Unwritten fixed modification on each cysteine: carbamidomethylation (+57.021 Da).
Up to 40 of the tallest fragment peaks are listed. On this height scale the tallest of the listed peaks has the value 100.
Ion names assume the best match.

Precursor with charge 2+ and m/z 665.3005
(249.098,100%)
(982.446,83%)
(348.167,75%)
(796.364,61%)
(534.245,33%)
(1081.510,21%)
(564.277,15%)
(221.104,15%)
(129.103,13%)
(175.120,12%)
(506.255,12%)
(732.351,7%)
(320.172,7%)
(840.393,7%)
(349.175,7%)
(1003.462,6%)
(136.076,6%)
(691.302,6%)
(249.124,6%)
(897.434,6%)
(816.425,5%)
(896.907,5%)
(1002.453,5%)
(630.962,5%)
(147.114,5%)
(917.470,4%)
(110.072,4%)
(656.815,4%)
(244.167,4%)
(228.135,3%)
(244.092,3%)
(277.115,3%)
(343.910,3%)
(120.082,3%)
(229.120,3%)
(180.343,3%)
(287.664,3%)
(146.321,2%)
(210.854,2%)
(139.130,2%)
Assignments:
249.098,b2
982.446,y8
348.167,b3
796.364,y7
534.245,b4
1081.510,y9
564.277,y5
221.104,a2
175.120,y1
506.255,a4
320.172,a3
110.072,imm H
Matches:
1. [Gln->pyro-Glu]-QHVWMTSQSSR: 0.90
Modifications: cyclisation to pyroglutamate on the N-terminus
Calculated mass: 1328.5932 Da
Share of listed intensity explained: 77%
Bonds covered: 5 of 10
From protein: CST complex subunit CTC1 (CTC1, Q2NKJ3)
Neutral mass: 1328.586 Da

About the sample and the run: Organism of origin: Homo sapiens. Protease: trypsin. Fragmentation: HCD.